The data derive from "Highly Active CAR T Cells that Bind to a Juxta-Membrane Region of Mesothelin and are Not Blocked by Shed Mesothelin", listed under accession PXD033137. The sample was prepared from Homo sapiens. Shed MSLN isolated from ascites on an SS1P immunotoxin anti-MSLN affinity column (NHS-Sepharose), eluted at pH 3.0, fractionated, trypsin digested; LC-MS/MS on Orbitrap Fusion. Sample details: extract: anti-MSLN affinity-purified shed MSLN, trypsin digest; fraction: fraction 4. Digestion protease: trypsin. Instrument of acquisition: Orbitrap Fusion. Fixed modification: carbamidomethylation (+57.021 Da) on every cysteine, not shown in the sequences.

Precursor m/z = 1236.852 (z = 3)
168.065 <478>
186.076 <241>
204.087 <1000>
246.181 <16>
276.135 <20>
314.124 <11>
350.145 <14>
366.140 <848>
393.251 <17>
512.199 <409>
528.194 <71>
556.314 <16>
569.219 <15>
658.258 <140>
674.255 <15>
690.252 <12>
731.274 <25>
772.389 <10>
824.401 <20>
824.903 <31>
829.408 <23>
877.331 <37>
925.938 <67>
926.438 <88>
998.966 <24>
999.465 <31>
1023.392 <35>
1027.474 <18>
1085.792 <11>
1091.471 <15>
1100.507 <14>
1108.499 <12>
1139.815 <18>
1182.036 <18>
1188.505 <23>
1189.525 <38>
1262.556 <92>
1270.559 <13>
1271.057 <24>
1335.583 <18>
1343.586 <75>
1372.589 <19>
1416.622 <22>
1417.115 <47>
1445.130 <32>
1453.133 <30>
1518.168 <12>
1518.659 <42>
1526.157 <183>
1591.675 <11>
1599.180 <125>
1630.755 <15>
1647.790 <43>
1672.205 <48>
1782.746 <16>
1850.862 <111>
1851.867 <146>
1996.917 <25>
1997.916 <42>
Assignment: LAFQNMNGSEYFVK, glycosylated (about 2061 Da of glycan, composition uncertain) (confidence 90%)
Observed mass: 3707.534 Da
Matched peaks: 168.07 is ox HexNAc-2H2O, 186.08 is ox HexNAc-H2O, 204.09 is ox HexNAc, 246.18 is y2+, 276.14 is int(FQ), 366.14 is ox HexHexNAc, 393.25 is y3+, 512.20 is ox HexHexNAcFuc, 528.19 is ox Hex2HexNAc, 556.31 is y4+, 772.39 is y6+, 824.40 is Y0++, 824.90 is Y0++ M+1, 829.41 is y7+, 925.94 is Y1++, 926.44 is Y1++ M+1, 998.97 is Y1+Fuc++, 999.47 is Y1+Fuc++ M+1, 1027.47 is Y2++, 1100.51 is Y2+Fuc++, 1108.50 is Y3++, 1189.53 is Y4++, 1270.56 is Y5++, 1271.06 is Y5++ M+1, 1647.79 is Y0+, 1850.86 is Y1+, 1851.87 is Y1+ M+1, 1996.92 is Y1+Fuc+, 1997.92 is Y1+Fuc+ M+1